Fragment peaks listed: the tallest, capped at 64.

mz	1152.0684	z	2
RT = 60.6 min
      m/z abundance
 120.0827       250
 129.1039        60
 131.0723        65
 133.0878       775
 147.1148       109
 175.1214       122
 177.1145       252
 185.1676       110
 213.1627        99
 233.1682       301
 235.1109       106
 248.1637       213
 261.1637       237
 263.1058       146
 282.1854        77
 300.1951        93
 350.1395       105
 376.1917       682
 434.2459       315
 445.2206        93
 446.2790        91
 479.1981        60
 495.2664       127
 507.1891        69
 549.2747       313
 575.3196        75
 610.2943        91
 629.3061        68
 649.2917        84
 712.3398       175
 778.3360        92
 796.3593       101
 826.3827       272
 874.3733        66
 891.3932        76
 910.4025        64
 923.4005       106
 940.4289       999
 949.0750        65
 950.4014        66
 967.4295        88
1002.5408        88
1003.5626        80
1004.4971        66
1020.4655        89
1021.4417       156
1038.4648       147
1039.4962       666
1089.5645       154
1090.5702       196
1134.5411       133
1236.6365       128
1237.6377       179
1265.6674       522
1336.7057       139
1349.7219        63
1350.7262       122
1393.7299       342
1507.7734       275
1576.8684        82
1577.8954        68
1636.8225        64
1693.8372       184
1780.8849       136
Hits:
* LFDFSGENGAILVNNYDWTK, probability 99%
Chemical formula: C106H151N25O33
Theoretical neutral mass: 2302.0906 Da
Explained intensity: 66%
Backbone bonds with an ion: 17 of 19
Peak assignments:
120.08 → immonium F
129.10 → y1-H2O
147.11 → y1
233.17 → a2
235.11 → FS internal
248.16 → y2
261.16 → b2
263.11 → FD internal
350.14 → DFS internal
376.19 → b3
434.25 → y3
507.19 → NNYD internal
549.27 → y4
610.29 → b5
712.34 → y5
796.36 → b7
826.38 → y6
910.40 → b8
923.40 → y7-NH3
940.43 → y7
950.40 → b9-NH3
967.43 → b9
1021.44 → b10-NH3
1038.46 → b10
1039.50 → y8
1265.67 → y10
1336.71 → y11
1393.73 → y12
1507.77 → y13
1636.82 → y14
1693.84 → y15
1780.88 → y16
Likely co-fragmented peptide: VISMSGDGGFLFSGQELETAVR, charge 2, m/z 1150.58; its peaks: y1 175.12, b2 213.16, b3 300.20, y4 446.28, y5 575.32, y9 1002.54, y10 1089.56, y11 1236.64, y12 1349.72

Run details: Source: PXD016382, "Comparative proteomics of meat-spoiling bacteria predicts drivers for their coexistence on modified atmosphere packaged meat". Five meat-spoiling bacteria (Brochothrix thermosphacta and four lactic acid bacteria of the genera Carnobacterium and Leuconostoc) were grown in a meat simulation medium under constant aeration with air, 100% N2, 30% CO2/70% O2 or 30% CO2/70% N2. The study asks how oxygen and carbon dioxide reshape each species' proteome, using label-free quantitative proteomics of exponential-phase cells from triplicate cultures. Sample details: material: bacterial cells; medium: meat simulation medium; time: exponential growth phase. Enzyme: trypsin. Mass spectrometer: Q Exactive HF-X. Fragmentation method: HCD.